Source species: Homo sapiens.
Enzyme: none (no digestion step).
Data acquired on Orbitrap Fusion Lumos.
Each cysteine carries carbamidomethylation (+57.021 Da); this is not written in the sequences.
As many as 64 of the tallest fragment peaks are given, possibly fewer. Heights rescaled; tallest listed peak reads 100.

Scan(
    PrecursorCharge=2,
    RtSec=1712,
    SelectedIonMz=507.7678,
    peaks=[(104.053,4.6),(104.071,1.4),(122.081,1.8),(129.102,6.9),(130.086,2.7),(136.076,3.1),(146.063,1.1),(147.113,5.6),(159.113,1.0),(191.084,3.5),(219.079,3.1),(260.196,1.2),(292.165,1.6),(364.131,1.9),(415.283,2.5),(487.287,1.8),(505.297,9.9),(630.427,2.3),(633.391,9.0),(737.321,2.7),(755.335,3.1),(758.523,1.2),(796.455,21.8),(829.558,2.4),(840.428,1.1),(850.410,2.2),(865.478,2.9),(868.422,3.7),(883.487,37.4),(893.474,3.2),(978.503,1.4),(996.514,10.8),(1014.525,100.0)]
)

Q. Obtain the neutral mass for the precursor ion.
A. The expression (m/z − 1.00728) × 2 evaluates to 1013.521 Da.

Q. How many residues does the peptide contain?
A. Residue count: 9.

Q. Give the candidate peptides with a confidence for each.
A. MSYKGSTLK 0.99

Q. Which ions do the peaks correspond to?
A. 147.113 -> y1 | 260.196 -> y2 | 505.297 -> y5 | 633.391 -> y6 | 796.455 -> y7 | 883.487 -> y8 | 219.079 -> b2 | 755.335 -> b7 | 868.422 -> b8 | 129.102 -> y1-H2O | 130.086 -> y1-NH3 | 487.287 -> y5-H2O | 865.478 -> y8-H2O | 364.131 -> b3-H2O | 737.321 -> b7-H2O | 850.410 -> b8-H2O | 191.084 -> a2 | 840.428 -> a8 | 1014.525 -> parent | 292.165 -> internal YK | 104.053 -> imm M | 136.076 -> imm Y

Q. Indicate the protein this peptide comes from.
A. Folliculin-interacting protein 1 (FNIP1, Q8TF40), residues 139 to 147 (not unique: other genes encoding it, 1).

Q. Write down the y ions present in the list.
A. y1, y2, y5, y6, y7 and y8.

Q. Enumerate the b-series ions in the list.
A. b2, b7 and b8.

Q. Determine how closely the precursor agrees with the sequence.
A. That is an error of -0.5 ppm, since the calculated m/z is 507.7681.